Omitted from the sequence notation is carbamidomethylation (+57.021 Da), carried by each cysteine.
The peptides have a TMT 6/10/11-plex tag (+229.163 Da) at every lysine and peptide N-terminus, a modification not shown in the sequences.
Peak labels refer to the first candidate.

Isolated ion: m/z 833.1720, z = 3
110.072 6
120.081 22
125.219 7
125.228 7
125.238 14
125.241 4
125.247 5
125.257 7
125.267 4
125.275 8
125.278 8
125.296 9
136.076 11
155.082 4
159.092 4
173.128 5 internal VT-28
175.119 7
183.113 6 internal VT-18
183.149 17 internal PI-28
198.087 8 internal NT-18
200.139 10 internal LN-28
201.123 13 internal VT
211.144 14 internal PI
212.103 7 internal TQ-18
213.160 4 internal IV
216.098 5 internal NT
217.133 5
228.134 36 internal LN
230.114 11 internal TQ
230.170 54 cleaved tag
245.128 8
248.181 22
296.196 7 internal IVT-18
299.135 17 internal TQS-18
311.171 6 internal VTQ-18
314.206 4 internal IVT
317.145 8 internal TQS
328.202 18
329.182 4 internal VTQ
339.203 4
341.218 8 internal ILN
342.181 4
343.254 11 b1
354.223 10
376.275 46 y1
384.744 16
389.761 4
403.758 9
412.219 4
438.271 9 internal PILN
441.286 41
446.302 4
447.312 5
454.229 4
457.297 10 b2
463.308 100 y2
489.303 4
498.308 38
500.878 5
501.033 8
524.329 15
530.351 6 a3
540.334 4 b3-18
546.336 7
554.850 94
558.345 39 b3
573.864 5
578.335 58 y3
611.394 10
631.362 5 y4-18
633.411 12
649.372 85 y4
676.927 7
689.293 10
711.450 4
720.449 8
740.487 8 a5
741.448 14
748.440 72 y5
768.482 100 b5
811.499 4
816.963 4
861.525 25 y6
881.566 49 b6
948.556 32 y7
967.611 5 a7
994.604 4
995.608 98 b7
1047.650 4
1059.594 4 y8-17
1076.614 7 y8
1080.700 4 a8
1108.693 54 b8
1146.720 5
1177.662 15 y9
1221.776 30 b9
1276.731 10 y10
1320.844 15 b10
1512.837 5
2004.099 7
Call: INTPILNLIVTQSLVADSK
Confidence in the match: firm, 99%
Calculated monoisotopic mass: 2496.4933 Da
Matched intensity: 67%
Observed mass: 2496.494 Da

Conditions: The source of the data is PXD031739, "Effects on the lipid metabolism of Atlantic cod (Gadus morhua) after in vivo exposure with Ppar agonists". Taxon: Gadus morhua. Recorded for this sample: material: liver. Digestion protease: trypsin. Fragmentation: HCD; instrument: Q Exactive.